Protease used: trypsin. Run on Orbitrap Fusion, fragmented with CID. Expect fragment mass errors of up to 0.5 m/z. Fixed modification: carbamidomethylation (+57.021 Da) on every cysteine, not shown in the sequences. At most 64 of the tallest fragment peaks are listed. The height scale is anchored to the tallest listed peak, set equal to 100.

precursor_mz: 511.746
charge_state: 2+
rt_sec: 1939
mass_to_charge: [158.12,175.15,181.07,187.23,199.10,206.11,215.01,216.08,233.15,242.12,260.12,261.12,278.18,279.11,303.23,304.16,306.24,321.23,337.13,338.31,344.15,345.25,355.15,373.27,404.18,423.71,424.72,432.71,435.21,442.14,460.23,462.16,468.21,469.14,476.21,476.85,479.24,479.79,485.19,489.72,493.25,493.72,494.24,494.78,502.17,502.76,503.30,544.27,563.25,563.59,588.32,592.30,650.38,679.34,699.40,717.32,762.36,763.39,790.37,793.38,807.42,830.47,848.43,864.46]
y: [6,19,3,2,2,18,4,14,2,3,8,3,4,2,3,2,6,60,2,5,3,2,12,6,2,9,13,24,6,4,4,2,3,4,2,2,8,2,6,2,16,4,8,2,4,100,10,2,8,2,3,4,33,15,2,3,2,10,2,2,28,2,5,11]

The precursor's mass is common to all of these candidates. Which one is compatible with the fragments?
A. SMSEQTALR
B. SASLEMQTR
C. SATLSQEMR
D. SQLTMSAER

C - SATLSQEMR. The counts of b and y ions that match are 9 for A, 6 for B, 15 for C and 8 for D.

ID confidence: 0.99
Assignments:
mz,ion
158.12,y1-NH3
175.15,y1
242.12,b3-H2O
260.12,b3
306.24,y2
355.15,b4-H2O
373.27,b4
423.71,y7-H2O++
432.71,y7++
435.21,y3
460.23,b5
502.76,precursor-H2O++
563.25,y4
588.32,b6
650.38,y5
699.40,b7-H2O
717.32,b7
763.39,y6
848.43,b8
864.46,y7